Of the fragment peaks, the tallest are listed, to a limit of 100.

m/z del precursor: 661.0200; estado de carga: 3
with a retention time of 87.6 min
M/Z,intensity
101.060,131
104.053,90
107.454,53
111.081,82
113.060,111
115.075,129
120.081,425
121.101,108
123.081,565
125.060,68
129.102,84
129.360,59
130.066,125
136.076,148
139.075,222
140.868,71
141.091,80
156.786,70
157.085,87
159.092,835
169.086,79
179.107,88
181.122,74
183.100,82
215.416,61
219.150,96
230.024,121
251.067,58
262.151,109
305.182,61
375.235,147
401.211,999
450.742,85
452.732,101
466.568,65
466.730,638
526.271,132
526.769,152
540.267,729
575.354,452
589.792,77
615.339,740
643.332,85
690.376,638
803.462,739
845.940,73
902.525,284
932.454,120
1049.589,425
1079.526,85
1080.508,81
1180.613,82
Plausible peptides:
- (-17.03)-QIRPHWMFVLDSLLSR [near certain]
Modified residues: cyclisation to pyroglutamate on the N-terminus
Molecular formula: C92H141N25O22S
Monoisotopic mass: 1980.0404 Da
Precursor error: -1.1 ppm
Matched intensity: 67%
Bond coverage: 9 of 15
Measured neutral mass: 1980.038 Da
Order not fixed by the main ion series: Q1-H5, S12-L13, S15-R16
Fragment ions:
- 104.053: imm(M)
- 120.081: imm(F)
- 159.092: imm(W)
- 262.151: y_2
- 375.235: y_3
- 401.211: b_6++
- 466.730: b_7++
- 540.267: b_8++
- 575.354: y_5
- 589.792: b_9++
- 615.339: b_5
- 690.376: y_6
- 803.462: y_7
- 902.525: y_8
- 932.454: b_7
- 1049.589: y_9
- 1079.526: b_8

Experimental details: Organism of origin: Homo sapiens. The sample: tag: FLAG. The digesting enzyme was trypsin. Which fragmentation method? HCD.